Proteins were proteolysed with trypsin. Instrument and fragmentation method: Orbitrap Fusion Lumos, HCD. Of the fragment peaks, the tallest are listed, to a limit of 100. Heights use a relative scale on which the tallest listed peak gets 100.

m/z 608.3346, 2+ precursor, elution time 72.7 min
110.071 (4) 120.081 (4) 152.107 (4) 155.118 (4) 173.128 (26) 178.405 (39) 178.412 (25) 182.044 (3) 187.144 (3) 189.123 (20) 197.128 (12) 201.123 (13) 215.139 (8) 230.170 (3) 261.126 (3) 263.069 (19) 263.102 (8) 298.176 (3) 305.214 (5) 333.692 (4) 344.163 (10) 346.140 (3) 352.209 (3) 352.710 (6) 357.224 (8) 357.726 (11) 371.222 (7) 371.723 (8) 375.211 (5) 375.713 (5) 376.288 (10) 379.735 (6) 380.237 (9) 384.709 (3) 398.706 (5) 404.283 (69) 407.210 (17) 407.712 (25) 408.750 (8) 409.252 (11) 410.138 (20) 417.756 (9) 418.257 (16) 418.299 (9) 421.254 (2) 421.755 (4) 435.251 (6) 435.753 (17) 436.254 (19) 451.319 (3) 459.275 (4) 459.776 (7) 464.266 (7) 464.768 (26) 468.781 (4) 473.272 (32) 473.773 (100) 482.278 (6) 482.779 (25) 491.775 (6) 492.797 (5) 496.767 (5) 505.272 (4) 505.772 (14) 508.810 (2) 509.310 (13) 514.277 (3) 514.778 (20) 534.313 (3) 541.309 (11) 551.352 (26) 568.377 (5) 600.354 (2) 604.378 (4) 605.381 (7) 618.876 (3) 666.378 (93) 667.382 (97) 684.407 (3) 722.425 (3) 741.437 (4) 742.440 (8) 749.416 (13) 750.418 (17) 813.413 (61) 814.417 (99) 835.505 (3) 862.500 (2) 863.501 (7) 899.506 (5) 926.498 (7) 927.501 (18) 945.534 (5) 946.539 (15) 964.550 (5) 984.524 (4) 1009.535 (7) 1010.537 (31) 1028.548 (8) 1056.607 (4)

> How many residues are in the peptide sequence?
8 amino acid residues.

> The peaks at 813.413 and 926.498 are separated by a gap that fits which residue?
The distance between the peaks is 113.085, which fits the residue mass of leucine or isoleucine (L/I), 113.084.

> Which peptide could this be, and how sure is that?
1. (+304.21)-VFDM(+15.99)LTVA (0.99)

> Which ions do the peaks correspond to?
120.081: Imm-F
189.123: y2
305.214: cleaved tag
376.288: a1
404.283: b1
410.138: internal FDM(+15.99)
551.352: b2
666.378: b3
749.416: b4-CH4SO
813.413: b4
862.500: b5-CH4SO
926.498: b5
1009.535: b6-H2O

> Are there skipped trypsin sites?
There are none.

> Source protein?
Serine/threonine-protein phosphatase 6 catalytic subunit (PPP6C, O00743), residues 145 to 152.

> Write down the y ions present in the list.
y2.

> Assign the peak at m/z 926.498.
The peak at m/z 926.498 belongs to b5, i.e. the first 5 residues (VFDML), charge 1+.